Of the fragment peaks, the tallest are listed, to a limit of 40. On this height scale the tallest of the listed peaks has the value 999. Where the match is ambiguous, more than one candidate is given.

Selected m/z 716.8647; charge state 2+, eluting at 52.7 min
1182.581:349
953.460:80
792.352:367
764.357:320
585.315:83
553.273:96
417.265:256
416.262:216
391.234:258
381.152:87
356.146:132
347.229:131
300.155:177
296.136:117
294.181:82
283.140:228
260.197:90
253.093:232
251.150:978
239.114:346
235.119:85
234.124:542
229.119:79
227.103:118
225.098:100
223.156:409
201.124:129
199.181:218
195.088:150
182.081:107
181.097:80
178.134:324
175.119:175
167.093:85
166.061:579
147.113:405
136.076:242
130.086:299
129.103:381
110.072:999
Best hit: LHPEELEGHPFK
Certainty: 0.90
Modifications: none
Calculated monoisotopic mass: 1431.7147 Da
Residues whose order the peaks leave open: L1-H2, P3-E7, G8-H9
Marked peaks: {"y1+": 147.11, "y2+": 294.18, "y3+": 391.23, "y5+": 585.32, "y10+": 1182.58, "b2+": 251.15, "y1-H2O+": 129.10, "y1-NH3+": 130.09, "a2+": 223.16, "int. LEG": 300.16, "int. PEE": 356.15, "immonium H": 110.07}

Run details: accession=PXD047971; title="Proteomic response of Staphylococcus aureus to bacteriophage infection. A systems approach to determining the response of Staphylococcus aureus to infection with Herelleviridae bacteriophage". This sample is of Staphylococcus aureus origin. The study asks how a phage-resistant clinical Staphylococcus aureus strain of sequence type 239 responds to infection with a Herelleviridae phage. Exponential cultures were either infected with phage vB_SauM-515A1 at MOI 10 or left uninfected for 30 min, in three biological replicates, and analysed by proteomics alongside transcriptomics. Experimental condition: strain: SA191REV (sequence type 239); material: cells; medium: LB. The digestion used trypsin. The mass spectrometer used for acquisition was Q Exactive HF.